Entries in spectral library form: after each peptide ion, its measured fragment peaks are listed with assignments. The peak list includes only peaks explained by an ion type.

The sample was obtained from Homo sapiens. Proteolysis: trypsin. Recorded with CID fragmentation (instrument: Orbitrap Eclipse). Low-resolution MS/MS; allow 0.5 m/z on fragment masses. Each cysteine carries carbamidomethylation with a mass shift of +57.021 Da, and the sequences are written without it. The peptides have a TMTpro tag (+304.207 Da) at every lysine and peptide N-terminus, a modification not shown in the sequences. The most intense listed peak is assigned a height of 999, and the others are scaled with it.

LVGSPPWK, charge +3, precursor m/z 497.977
322.28	22	b4-H2O++
367.75	62	y3++
370.85	101	b5-H2O++
379.78	36	b5++
416.33	999	y4++
428.28	25	b6++
459.85	26	y5++
637.42	48	y2+
643.38	75	b4-H2O+
661.45	474	b4+
662.48	45	b4+ iso1
734.48	150	y3+
735.45	17	y3+ iso1
P(correct): 99%